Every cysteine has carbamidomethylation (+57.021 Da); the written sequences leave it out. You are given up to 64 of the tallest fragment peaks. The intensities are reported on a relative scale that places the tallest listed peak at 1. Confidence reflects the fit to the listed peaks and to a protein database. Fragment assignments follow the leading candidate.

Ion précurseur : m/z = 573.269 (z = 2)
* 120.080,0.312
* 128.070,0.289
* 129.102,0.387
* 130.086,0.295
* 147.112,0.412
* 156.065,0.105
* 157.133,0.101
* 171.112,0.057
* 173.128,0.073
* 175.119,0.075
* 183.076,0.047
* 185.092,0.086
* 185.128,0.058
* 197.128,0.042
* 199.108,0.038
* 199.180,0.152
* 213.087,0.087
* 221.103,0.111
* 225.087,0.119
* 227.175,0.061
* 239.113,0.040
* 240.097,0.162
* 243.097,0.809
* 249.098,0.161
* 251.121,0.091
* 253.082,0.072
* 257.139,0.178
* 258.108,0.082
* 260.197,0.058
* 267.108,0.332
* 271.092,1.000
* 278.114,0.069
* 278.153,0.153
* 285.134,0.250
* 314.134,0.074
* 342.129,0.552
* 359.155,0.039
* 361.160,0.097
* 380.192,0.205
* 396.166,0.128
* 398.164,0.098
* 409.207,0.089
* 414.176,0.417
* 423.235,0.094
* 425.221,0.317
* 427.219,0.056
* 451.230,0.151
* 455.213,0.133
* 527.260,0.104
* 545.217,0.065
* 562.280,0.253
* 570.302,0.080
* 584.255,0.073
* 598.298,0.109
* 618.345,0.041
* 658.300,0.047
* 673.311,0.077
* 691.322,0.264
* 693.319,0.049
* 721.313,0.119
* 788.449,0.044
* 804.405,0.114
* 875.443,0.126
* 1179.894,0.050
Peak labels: 147.11 [y1]; 278.15 [y2]; 425.22 [y3]; 562.28 [y4]; 691.32 [y5]; 804.41 [y6]; 875.44 [y7]; 156.07 [b1]; 271.09 [b2]; 342.13 [b3]; 455.21 [b4]; 584.26 [b5]; 721.31 [b6]; 361.16 [b6++]; 129.10 [y1-H2O]; 130.09 [y1-NH3]; 673.31 [y5-H2O]; 253.08 [b2-H2O]; 128.07 [a1]; 243.10 [a2]; 314.13 [a3]; 427.22 [a4]; 693.32 [a6]; 157.13 [int AI-CO]; 185.13 [int AI]; 239.11 [int EH-CO]; 249.10 [int EH-H2O]; 257.14 [int HF-CO]; 267.11 [int EH]; 285.13 [int HF]; 380.19 [int IEH]; 396.17 [int EHF-H2O]; 414.18 [int EHF]; 451.23 [int AIEH]; 527.26 [int IEHF]; 545.22 [int EHFM]; 120.08 [imm F]
Ranked matches:
#1 [+26.0157]-EDAIEHFMK, probable, 90%
Theoretical neutral mass: 1144.5223 Da
Backbone bonds with an ion: 8 of 8
Species: Homo sapiens
Measured neutral mass: 1144.523 Da

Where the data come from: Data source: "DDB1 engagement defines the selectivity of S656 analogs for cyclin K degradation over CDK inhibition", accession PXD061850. Sampled organism(s): Homo sapiens. Recorded for this sample: strain: OCI-AML5; material: cells. Digestion was done with trypsin. MS2 spectra: HCD, acquired on Q Exactive HF.